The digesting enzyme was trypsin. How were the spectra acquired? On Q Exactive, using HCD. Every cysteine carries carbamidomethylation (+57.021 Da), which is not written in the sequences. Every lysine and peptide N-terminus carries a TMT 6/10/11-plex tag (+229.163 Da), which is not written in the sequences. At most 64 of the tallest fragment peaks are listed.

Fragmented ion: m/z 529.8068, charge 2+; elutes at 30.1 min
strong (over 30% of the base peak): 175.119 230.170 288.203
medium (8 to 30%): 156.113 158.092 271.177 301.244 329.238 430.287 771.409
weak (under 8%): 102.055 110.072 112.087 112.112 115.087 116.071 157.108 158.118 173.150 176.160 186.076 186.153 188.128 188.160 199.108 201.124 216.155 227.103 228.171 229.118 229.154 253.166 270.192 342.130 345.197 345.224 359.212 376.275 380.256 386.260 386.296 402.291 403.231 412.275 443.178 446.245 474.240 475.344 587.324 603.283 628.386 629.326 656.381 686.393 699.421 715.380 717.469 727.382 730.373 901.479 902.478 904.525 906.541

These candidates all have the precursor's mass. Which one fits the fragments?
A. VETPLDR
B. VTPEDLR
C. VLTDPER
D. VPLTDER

Choice B, VTPEDLR.

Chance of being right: 95%
Peak identities: [(288.203, "y2"), (230.170, "whole tag"), (175.119, "y1"), (329.238, "b1"), (771.409, "b5"), (430.287, "b2"), (301.244, "a1"), (271.177, "y2-NH3"), (158.092, "y1-NH3"), (342.130, "PED internal"), (112.087, "R-NH3 immonium"), (656.381, "b4"), (403.231, "y3"), (443.178, "TPED internal"), (412.275, "b2-H2O"), (628.386, "a4"), (270.192, "y2-H2O"), (402.291, "a2"), (157.108, "y1-H2O"), (730.373, "y6"), (199.108, "TP internal"), (227.103, "PE internal"), (201.124, "DL-CO internal"), (229.118, "DL internal"), (629.326, "y5"), (102.055, "E immonium")]